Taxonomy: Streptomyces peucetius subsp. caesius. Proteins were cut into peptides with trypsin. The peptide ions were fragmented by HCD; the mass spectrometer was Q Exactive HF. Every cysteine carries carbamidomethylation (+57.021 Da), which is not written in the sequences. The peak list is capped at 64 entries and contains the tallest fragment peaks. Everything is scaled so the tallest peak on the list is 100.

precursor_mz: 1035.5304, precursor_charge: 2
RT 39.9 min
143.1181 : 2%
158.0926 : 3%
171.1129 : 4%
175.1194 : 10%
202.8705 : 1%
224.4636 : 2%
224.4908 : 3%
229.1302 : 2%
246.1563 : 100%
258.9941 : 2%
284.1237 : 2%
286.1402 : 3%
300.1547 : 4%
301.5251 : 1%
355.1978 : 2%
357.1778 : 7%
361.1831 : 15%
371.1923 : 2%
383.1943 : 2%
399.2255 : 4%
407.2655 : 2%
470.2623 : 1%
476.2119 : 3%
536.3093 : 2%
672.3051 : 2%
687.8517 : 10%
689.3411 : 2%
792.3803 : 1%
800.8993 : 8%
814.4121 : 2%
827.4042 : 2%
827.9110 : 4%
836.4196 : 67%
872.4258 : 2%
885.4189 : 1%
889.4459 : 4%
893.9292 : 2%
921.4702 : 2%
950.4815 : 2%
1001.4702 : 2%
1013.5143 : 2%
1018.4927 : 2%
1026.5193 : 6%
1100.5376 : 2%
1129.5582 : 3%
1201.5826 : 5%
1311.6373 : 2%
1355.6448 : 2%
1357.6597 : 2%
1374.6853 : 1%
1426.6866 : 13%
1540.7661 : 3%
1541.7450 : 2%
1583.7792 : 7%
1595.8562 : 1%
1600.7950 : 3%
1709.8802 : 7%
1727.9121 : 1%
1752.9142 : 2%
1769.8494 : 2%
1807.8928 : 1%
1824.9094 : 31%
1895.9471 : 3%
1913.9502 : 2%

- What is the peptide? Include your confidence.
  1. VAIDAPEGVTVETVGRDDAR 0.99

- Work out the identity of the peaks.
  246.1563 y_2
836.4196 y_16++
1824.9094 b_18
361.1831 y_3
175.1194 y_1
687.8517 y_13++
800.8993 y_15++
1583.7792 y_15-NH3
1709.8802 b_17
1026.5193 precursor-H2O++
1201.5826 y_11-NH3
827.9110 y_16-NH3++
399.2255 b_4
171.1129 b_2
300.1547 internal AID
889.4459 y_8
1600.7950 y_15
286.1402 internal EGV
158.0926 y_1-NH3
476.2119 y_4
1895.9471 b_19
950.4815 y_18++
143.1181 a_2
371.1923 internal AIDA
1100.5376 y_10-NH3
383.1943 internal PEGV
229.1302 y_2-NH3
672.3051 y_6-NH3
827.4042 y_16-H2O++
893.9292 y_17++
1357.6597 y_13-NH3
1001.4702 y_9-NH3
872.4258 y_8-NH3
1769.8494 y_17-NH3
1018.4927 y_9
284.1237 internal DAP
689.3411 y_6
1807.8928 b_18-NH3
1374.6853 y_13
885.4189 y_17-NH3++
792.3803 y_15-NH3++
470.2623 b_5

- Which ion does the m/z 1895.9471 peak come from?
  m/z 1895.9471 represents b_19, namely the first 19 residues (VAIDAPEGVTVETVGRDDA), charge 1+.

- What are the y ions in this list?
  y1, y2, y3, y4, y6, y8, y9, y13, y15, y16, y17 and y18.

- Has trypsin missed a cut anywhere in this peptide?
  1, C-terminal to R16.

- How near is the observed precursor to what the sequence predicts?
  With a calculated m/z of 1035.5267, the error comes to +3.5 ppm.